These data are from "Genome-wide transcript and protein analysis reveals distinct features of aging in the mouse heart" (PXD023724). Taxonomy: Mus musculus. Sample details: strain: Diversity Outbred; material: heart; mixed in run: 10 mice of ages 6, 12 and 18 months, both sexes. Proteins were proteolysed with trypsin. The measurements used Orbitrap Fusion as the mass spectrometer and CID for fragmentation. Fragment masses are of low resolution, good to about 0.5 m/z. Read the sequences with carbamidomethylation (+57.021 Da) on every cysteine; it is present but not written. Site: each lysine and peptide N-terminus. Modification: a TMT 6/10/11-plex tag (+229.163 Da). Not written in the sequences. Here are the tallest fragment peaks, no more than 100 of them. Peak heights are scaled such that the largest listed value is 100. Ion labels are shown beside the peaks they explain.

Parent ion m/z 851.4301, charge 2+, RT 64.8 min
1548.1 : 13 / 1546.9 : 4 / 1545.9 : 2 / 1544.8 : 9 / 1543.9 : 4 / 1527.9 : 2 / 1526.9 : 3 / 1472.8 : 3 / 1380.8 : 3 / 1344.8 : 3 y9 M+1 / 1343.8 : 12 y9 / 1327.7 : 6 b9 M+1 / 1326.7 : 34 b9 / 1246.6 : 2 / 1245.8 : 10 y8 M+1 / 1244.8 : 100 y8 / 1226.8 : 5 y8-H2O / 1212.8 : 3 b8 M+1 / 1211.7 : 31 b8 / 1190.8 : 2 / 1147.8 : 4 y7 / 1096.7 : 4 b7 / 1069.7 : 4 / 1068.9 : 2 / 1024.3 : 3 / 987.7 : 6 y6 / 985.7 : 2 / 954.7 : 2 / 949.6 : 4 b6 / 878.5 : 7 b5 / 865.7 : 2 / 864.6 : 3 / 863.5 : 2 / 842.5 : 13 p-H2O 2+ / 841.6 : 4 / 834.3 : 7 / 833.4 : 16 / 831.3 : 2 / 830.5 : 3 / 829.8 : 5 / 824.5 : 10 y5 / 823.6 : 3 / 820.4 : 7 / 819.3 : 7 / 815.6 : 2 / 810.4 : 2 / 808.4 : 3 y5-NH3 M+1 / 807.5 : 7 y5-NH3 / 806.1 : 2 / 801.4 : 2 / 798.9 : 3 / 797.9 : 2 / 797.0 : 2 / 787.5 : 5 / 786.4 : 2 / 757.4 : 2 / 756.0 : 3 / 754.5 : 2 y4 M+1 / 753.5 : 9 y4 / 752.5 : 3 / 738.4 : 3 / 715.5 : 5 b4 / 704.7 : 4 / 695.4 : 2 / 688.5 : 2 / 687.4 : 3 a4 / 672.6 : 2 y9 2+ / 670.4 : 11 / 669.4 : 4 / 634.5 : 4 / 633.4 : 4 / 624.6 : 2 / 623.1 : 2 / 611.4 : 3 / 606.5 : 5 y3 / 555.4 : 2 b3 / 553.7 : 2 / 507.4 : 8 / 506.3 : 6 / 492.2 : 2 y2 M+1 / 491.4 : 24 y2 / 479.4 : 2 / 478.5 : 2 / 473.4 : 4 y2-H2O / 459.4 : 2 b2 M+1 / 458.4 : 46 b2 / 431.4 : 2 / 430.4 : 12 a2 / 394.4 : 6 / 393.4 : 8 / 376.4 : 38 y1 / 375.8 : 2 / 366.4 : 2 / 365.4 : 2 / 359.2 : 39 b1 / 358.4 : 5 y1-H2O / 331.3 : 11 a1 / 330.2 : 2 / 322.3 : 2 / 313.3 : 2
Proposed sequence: EVPCYAFDDK (confident)
Mods: only the fixed ones
Formula: C71[13C]8H118N14[15N]2O23S
Calculated mass: 1700.8486 Da
Precursor error: -1.7 ppm
Bond coverage: 9 of 9
Protein's organism: Mus musculus